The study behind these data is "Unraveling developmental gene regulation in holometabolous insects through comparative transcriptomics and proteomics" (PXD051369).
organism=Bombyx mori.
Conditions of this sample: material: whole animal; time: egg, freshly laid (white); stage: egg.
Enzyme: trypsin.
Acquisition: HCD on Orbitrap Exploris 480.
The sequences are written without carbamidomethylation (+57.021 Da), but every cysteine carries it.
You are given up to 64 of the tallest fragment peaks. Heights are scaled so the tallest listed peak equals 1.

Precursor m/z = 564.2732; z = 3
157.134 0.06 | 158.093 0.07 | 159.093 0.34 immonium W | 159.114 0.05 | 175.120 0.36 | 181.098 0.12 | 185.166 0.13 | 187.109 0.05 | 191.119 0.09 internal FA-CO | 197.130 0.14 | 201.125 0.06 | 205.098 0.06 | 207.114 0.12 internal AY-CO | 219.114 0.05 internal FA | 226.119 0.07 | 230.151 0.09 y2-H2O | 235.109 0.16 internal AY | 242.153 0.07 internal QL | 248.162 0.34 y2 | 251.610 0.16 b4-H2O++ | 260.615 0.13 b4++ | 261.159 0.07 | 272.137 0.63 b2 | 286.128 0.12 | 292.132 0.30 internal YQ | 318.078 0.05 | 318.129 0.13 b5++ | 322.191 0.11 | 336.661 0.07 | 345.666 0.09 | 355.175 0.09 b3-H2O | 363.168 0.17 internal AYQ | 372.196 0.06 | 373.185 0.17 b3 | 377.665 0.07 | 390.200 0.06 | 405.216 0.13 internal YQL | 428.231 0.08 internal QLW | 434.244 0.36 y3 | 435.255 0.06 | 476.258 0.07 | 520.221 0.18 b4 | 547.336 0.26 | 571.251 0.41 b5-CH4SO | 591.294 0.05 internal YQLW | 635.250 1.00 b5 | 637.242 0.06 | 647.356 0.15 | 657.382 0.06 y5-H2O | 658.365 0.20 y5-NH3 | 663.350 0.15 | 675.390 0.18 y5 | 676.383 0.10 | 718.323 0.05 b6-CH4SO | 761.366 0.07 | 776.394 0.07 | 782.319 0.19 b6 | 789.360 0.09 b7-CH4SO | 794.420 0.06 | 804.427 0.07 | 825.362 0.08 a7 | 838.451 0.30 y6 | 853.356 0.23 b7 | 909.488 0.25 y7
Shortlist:
1. RN(deam)TM(ox)DFAYQLWTK (confidence 90%)
Mass error: +9.3 ppm
Cleavages seen: 9 of 12
Precursor neutral mass: 1689.798 Da
Residues the ladder does not order: R1-N2, Q9-L10, T12-K13